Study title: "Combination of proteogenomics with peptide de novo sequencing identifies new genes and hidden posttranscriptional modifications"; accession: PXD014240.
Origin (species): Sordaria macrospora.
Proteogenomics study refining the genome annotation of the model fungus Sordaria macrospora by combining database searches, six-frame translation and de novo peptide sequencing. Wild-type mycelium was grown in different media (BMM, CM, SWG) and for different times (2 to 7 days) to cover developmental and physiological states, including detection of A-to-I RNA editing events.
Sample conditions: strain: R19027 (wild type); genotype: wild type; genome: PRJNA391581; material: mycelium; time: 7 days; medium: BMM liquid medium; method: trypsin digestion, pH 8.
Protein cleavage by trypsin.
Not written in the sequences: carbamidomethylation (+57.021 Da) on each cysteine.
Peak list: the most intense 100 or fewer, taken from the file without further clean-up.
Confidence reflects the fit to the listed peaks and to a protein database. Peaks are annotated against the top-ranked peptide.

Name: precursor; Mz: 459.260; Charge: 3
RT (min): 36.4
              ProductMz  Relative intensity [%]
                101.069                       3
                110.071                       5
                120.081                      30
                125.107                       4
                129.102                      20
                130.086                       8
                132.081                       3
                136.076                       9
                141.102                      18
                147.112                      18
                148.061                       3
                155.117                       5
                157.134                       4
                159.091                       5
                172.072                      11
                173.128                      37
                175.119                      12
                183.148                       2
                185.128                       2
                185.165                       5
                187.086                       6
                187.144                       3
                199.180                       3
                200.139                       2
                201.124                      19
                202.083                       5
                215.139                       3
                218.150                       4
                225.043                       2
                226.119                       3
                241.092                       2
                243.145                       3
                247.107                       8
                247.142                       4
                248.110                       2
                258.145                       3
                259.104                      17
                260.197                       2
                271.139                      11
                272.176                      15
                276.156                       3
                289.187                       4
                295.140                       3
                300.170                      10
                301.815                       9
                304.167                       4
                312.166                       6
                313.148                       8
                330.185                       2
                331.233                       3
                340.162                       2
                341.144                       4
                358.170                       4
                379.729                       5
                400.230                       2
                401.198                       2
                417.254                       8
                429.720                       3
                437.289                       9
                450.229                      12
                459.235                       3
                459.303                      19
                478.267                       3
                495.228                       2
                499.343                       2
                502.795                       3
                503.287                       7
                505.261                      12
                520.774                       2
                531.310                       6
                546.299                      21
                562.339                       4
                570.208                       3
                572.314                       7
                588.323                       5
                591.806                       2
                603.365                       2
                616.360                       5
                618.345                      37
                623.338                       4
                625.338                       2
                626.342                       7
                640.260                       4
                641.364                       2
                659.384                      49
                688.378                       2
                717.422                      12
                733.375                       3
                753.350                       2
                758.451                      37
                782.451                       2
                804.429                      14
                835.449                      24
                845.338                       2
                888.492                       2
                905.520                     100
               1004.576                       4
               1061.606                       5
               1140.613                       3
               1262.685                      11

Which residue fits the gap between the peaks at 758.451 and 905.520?
The difference is 147.069, which corresponds to phenylalanine (F), residue mass 147.068.

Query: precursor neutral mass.
Computed: 1374.758 Da. Method: (m/z − 1.00728) × 3.

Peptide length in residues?
12 residues in total.

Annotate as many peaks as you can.
imm. F (120.08), internal NG (172.07), a2 (173.13), y1 (175.12), b2 (201.12), internal SN (202.08), internal SNG-H2O (241.09), internal NK (243.15), internal VF (247.14), internal SNG (259.10), internal NGV (271.14), internal GVF (304.17), internal SNGV (358.17), y6++ (379.73), y3-NH3 (400.23), y3 (417.25), y8++ (502.80), y9++ (531.31), y4 (546.30), y10++ (588.32), y11-NH3++ (623.34), y5-H2O (641.36), y5 (659.38), y6 (758.45), y7-NH3 (888.49), y7 (905.52), y8 (1004.58), y9 (1061.61), y11 (1262.69)

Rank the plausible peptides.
{"LSNGVFVLENKR": "99%"}
Further peaks fit a co-eluting peptide: LWLSEAAK, 2+, precursor 459.26. Ions: y1 (147.11), y2 (218.15), y3 (289.19), b2 (300.17), y5 (505.26), y6 (618.35), y7 (804.43)